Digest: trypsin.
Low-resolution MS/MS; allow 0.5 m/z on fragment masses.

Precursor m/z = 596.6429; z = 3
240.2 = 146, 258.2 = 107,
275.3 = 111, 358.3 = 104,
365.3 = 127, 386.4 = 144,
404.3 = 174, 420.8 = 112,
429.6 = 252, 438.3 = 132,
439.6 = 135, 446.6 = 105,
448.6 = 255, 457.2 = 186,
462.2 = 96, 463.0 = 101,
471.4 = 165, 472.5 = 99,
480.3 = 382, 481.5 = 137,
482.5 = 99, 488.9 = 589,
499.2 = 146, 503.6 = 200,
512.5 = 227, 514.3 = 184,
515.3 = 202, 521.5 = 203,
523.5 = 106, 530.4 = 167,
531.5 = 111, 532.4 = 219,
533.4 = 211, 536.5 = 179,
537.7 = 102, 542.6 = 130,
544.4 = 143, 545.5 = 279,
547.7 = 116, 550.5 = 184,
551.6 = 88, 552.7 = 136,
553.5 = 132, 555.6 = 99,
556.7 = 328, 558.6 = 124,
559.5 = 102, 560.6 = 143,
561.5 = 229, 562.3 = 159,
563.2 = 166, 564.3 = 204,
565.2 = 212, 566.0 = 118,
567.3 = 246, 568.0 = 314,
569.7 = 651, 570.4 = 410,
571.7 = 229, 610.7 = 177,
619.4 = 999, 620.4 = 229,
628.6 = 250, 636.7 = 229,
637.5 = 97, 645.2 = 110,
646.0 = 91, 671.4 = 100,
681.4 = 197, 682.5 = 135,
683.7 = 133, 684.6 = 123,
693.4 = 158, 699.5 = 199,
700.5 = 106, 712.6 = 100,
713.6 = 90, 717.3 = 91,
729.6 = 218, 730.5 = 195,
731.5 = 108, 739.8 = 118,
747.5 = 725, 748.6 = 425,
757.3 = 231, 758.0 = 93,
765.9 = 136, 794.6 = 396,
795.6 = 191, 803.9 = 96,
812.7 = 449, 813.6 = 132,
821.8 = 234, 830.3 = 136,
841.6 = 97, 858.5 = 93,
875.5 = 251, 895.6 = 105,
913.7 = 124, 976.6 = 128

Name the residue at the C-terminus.
K = lysine.

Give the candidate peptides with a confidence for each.
EKIQEALTQQSQEQK
Confidence: 0.99

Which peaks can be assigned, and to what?
619.4 = y5, 747.5 = y6, 488.9 = y8 2+, 812.7 = b7 or b14-H2O 2+, 748.6 = y6 isotope, 794.6 = b7-H2O, 545.5 = y9 2+, 875.5 = y7, 620.4 = y5 isotope, 532.4 = y4, 521.5 = b9 2+, 699.5 = b6, 681.4 = b6-H2O, 795.6 = b7-H2O isotope, 404.3 = y3, 386.4 = y3-H2O, 438.3 = y7 2+, 976.6 = y8, 913.7 = b8, 275.3 = y2, 258.2 = b2, 700.5 = b6 isotope

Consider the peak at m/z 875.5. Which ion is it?
m/z 875.5 corresponds to y7, i.e. the last 7 residues (QQSQEQK), charge 1+.